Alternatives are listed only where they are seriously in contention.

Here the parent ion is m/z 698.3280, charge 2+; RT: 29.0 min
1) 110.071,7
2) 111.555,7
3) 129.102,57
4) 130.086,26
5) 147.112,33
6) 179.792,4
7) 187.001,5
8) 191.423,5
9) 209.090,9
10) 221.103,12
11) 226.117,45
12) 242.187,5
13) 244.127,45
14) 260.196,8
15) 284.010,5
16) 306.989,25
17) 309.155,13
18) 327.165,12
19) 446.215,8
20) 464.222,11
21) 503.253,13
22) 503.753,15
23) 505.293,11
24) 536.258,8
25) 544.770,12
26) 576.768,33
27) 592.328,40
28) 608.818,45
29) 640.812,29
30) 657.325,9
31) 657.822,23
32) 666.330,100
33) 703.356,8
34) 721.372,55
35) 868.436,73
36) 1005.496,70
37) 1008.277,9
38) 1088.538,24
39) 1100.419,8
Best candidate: DKM[+15.9949]HFESGSTLK
Reliability: confident, 99%
Also possible: -
Monoisotopic mass: 1394.6500 Da | Mass error: -6.1 ppm | Intensity explained: 84% | Protein's organism: Homo sapiens | Neutral mass: 1394.641 Da
Assignments: 147.11 -> y1, 260.20 -> y2, 505.29 -> y5, 592.33 -> y6, 721.37 -> y7, 868.44 -> y8, 1005.50 -> y9, 503.25 -> y9(2+), 576.77 -> y10(2+), 640.81 -> y11(2+), 244.13 -> b2, 129.10 -> y1-18, 130.09 -> y1-17, 242.19 -> y2-18, 703.36 -> y7-18, 1088.54 -> y10-64, 544.77 -> y10-64(2+), 608.82 -> y11-64(2+), 226.12 -> b2-18, 327.17 -> b3-64, 464.22 -> b4-64, 666.33 -> p-64(2+), 110.07 -> Imm-H, 503.75 -> y9(2+) M+1

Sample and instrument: Species sampled: Homo sapiens. The protease here was trypsin. Ion dissociation was performed by HCD.